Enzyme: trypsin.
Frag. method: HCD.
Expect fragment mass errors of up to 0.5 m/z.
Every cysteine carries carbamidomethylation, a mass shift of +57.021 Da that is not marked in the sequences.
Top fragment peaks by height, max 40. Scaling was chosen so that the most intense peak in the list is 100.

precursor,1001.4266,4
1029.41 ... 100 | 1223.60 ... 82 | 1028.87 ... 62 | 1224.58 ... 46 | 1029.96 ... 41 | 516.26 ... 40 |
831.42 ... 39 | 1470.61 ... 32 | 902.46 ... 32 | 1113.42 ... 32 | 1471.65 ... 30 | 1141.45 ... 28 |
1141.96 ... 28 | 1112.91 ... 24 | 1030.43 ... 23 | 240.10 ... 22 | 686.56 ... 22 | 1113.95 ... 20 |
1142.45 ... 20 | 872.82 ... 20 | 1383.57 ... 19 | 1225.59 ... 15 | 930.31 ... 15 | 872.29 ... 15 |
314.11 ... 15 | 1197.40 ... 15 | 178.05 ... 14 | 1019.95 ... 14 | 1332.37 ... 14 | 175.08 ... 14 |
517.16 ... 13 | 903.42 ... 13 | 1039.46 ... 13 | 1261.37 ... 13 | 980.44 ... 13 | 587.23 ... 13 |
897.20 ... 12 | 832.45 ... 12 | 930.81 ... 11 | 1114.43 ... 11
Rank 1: ASVCTPCHTSCATCQGPAPTDCLSCPSHASLDLVER
Est. probability: 90%
Modifications: only the fixed ones
Chemical formula: C159H256N50O59S6
Monoisotopic mass: 4001.6893 Da
Error: -3.0 ppm
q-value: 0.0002
Order not shown by the fragments: A1-C11, T13-Q15, P17-A18, T20-D21, C22-L23, P26-S27, S30-D32, L33-E35
Annotated peaks:
1029.41 ... 100 y18^2+ | 1223.60 ... 82 y11 | 1028.87 ... 62 unassigned | 1224.58 ... 46 y11 iso1 | 1029.96 ... 41 unassigned | 516.26 ... 40 y4 |
831.42 ... 39 y7 | 1470.61 ... 32 y13 | 902.46 ... 32 y8 | 1113.42 ... 32 y20^2+ | 1471.65 ... 30 y13 iso1 | 1141.45 ... 28 y21^2+ |
1141.96 ... 28 unassigned | 1112.91 ... 24 unassigned | 1030.43 ... 23 unassigned | 240.10 ... 22 b3-H2O | 686.56 ... 22 y18^3+ | 1113.95 ... 20 unassigned |
1142.45 ... 20 unassigned | 872.82 ... 20 y15^2+ | 1383.57 ... 19 y12 | 1225.59 ... 15 unassigned | 930.31 ... 15 unassigned | 872.29 ... 15 unassigned |
314.11 ... 15 unassigned | 1197.40 ... 15 unassigned | 178.05 ... 14 unassigned | 1019.95 ... 14 y18-H2O^2+ | 1332.37 ... 14 b12 | 175.08 ... 14 y1 |
517.16 ... 13 y4 iso1 | 903.42 ... 13 y8 iso1 | 1039.46 ... 13 y9 | 1261.37 ... 13 b11 | 980.44 ... 13 y17^2+ | 587.23 ... 13 unassigned |
897.20 ... 12 unassigned | 832.45 ... 12 y7 iso1 | 930.81 ... 11 unassigned | 1114.43 ... 11 unassigned